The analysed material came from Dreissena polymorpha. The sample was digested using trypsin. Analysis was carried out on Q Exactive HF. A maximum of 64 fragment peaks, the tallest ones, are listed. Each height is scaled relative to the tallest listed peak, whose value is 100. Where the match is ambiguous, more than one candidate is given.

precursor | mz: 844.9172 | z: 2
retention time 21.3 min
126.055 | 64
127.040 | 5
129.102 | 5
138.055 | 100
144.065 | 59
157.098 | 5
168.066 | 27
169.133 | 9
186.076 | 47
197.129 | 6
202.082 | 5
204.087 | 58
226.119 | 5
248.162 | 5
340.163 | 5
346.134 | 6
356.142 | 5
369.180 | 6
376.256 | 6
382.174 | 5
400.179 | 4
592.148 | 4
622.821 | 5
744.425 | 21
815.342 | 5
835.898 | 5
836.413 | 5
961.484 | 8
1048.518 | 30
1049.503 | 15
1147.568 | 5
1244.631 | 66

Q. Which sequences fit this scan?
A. VGSNSPVSGC[+57.0215]PAAEKTK
Probability: 0.99

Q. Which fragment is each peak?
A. 129.102 -> a2, 157.098 -> b2, 226.119 -> b3-H2O, 248.162 -> y2, 340.163 -> b4-H2O, 346.134 -> internal-GSNS, 369.180 -> internal-PAAE, 376.256 -> y3, 622.821 -> y12++, 744.425 -> y7, 835.898 -> parent-H2O++, 836.413 -> parent-NH3++, 961.484 -> y9, 1048.518 -> y10, 1147.568 -> y11, 1244.631 -> y12

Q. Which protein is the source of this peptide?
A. Reelin (DPMN_004902, A0A9D4RW06), residues 890 to 906.

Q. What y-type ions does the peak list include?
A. y2, y3, y7, y9, y10, y11 and y12.

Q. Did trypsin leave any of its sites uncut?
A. Yes, 1: after K15.